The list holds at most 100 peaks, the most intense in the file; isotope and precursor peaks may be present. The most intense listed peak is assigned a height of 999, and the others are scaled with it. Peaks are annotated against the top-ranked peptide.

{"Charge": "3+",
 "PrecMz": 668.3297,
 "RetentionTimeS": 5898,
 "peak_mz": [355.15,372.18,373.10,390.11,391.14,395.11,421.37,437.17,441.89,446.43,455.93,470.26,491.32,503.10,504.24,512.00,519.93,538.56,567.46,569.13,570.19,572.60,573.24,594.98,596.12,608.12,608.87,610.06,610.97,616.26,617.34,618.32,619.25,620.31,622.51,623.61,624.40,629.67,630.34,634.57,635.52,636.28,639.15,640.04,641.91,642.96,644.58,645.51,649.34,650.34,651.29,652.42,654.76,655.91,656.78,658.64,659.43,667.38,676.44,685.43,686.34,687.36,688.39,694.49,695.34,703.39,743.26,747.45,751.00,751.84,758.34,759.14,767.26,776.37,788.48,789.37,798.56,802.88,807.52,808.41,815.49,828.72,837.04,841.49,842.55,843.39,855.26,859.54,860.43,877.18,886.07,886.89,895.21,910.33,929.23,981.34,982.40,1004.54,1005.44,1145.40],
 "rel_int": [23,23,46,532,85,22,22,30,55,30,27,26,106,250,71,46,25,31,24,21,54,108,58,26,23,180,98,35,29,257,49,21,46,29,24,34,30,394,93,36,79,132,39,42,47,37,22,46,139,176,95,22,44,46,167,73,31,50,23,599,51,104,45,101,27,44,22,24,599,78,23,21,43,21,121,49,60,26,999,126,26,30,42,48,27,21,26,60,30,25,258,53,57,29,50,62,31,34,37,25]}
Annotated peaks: 390.11 (y3 +NEK), 616.26 (y5 +LL), 687.36 (y6 +A), 788.48 (y7 +T), 910.33 (b8), 981.34 (b9 +A), 491.32 (b9 2+), 572.60 (b10 2+ +Y), 608.12 (b11 2+ +A), 694.49 (b13 2+ +TA), 751.00 (b14 2+ +L), 807.52 (b15 2+ +L), 355.15 (b4-H3PO4), 685.43 (b13-H2O 2+), 391.14 (y3 M+1), 617.34 (y5 M+1), 688.39 (y6 M+1), 789.37 (y7 M+1), 982.40 (b9 M+1)
Proposed peptide: T[+79.9663]ISAQDTLAYATALLNEK
Conf.: 45%
Other contenders: TIS[+79.9663]AQDTLAYATALLNEK - 35%; TISAQDT[+79.9663]LAYATALLNEK - 15%

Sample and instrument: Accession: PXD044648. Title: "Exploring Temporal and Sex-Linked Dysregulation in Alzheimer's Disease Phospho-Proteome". Species: Mus musculus. Hippocampus lysed in 2% SDS with protease/phosphatase inhibitors, FASP digestion with LysC/trypsin, C18 desalting, TiO2 phosphopeptide enrichment; 300 ng injected, randomized; NanoAcquity UPLC with Orbitrap Elite LC-MS/MS. The sample: material: hippocampus; time: 9 months of age; extract: TiO2-enriched phosphopeptides. The protease used was trypsin. Instrument used: LTQ Orbitrap Elite. Fragmentation used: CID. Fragment masses are of low resolution, good to about 0.5 m/z.